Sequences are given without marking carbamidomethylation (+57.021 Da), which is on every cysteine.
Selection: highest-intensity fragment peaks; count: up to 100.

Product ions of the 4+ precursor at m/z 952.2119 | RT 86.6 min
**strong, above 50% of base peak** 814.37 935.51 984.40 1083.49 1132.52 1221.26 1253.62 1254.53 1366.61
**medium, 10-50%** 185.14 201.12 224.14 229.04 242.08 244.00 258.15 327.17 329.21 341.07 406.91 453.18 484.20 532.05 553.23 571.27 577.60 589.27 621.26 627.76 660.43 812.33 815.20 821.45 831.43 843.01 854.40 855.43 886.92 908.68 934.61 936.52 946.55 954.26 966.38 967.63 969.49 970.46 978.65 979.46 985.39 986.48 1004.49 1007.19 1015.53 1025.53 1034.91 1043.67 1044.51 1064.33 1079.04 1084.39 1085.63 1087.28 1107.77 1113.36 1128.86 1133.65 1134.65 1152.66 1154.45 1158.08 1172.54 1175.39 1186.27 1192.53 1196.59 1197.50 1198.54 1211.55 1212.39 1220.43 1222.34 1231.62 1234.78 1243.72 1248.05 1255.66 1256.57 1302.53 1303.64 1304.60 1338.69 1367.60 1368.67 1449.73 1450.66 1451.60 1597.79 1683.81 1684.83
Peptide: VEMEDAHTAVIGLPSGLESWSFFAVYDGHAGSQVAK [near certain, 99%]
Modifications: none; Formula: C171H253N43O54S; Mass error: +2.4 ppm; Cleavages seen: 21 of 35; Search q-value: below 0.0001; Protein's organism: Homo sapiens; Measured neutral mass: 3804.818 Da; Residues the ladder does not order: V1-E2, M3-H7, T8-A9, G16-L17, S21-F22, G28-H29, G31-K36
Ions assigned:
a2 or y2-NH3	201.12
b2	229.04
b7++	406.91
y6	589.27
y7	660.43
b7	812.33
y23+++	814.37
y9	854.40
y9 isotope	855.43
y17++	935.51
b9-H2O	966.38
y10	969.49
y18++	979.46
b9	984.40
b9 isotope	985.39
y19++	1043.67
b10	1083.49
b10 isotope	1084.39
y21++	1128.86
y11	1132.52
y11 isotope	1133.65
y22++	1172.54
b11	1196.59
b11 isotope	1197.50
y12	1231.62
b23-H2O++	1243.72
b12	1253.62
b12 isotope	1254.53
y13	1302.53
a13	1338.69
b13	1366.61
b13 isotope	1367.60
y14	1449.73
y14 isotope	1450.66
y16	1683.81
y16 isotope	1684.83

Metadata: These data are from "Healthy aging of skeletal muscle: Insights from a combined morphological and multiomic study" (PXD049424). Sample: Homo sapiens. Cleavage enzyme: trypsin. The spectra come from Orbitrap Fusion Lumos, and fragmentation was by HCD. Expect fragment mass errors of up to 0.5 m/z.